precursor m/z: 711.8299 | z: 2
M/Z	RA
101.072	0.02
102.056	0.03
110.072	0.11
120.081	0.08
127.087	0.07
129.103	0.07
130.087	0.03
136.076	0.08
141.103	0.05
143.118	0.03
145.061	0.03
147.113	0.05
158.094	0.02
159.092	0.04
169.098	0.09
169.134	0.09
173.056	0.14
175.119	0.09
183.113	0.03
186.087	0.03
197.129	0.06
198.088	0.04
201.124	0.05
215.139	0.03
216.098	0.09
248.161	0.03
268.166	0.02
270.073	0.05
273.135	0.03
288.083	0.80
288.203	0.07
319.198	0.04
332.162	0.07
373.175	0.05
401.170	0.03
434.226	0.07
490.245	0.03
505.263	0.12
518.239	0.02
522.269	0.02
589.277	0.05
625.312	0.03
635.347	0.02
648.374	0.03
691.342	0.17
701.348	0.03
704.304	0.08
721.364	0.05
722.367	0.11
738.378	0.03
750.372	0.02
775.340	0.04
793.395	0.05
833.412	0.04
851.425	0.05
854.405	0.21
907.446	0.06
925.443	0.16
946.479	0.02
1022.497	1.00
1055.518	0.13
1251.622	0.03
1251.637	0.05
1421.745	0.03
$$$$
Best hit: DGDLPAYWADATK (high, 99%)
PTMs: none | Theoretical neutral mass: 1421.6463 Da | Bonds covered: 11 of 12 | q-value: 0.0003 | Observed mass: 1421.645 Da
Explained peaks:
* 129.103 = y1-H2O
* 130.087 = y1-NH3
* 136.076 = Y immonium
* 141.103 = internal PA-CO
* 145.061 = a2
* 147.113 = y1
* 159.092 = W immonium
* 169.098 = internal PA
* 173.056 = b2
* 248.161 = y2
* 270.073 = b3-H2O
* 288.083 = b3
* 319.198 = y3
* 332.162 = internal PAY
* 373.175 = a4
* 401.170 = b4
* 434.226 = y4
* 505.263 = y5
* 518.239 = internal PAYW
* 589.277 = internal PAYWA
* 691.342 = y6
* 704.304 = internal PAYWAD
* 854.405 = y7
* 925.443 = y8
* 1022.497 = y9

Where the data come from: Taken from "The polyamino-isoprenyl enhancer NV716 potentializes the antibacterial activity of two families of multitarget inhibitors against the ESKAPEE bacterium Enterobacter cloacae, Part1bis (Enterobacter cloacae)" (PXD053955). The sample comes from Enterobacter cloacae. The sample: strain: ATCC 23355; material: cell lysate; extract: streptavidin enrichment of click-labelled proteins. Proteins were cut into peptides with trypsin. Data were collected on Q Exactive Plus. Processing: isotope clusters collapsed and converted to charge 1; other peaks left as measured.